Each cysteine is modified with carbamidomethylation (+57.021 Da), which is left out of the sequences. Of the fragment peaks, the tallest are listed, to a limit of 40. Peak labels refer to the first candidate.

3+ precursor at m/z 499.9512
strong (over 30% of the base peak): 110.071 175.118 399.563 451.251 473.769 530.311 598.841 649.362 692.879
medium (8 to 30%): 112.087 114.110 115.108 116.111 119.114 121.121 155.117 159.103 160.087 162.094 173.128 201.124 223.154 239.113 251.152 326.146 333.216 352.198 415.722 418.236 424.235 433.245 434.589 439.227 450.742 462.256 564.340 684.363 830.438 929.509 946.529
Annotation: y1 +R 175.118 | y6^2 424.235 | y7 +V 946.529 | y7^2 473.769 | y8^2 +I 530.311 | y9^2 +H 598.841 | y9^3 399.563 | y10^2 +T 649.362 | y10^3 433.245 | y11^2 +S 692.879 | y11^3 462.256 | b2 +IS 201.124 | b4 +TH 439.227 | y3-NH3 451.251 | y4-NH3 564.340 | y6-NH3 830.438 | y6-NH3^2 415.722 | y7-NH3 929.509 | y11-NH3^2 684.363 | a2 173.128 | int HI-CO 223.154 | int TH 239.113 | int HI 251.152 | int STH 326.146 | int THI 352.198 | imm(H) 110.071 | imm(R-NH3) 112.087
Best match: ISTHIVHELHRR
ID confidence: 99%
Elemental formula: C65H108N24O17 | Precursor error: -0.4 ppm | Matched intensity: 83% | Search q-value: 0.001 | Stretches of unproven order: H7-R11

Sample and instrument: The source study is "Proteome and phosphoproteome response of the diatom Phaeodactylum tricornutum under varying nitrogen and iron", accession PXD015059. Conditions of this sample: organism: Phaeodactylum tricornutum; material: cells. Digestion enzyme: trypsin. For these measurements the instrument was LTQ Orbitrap Velos.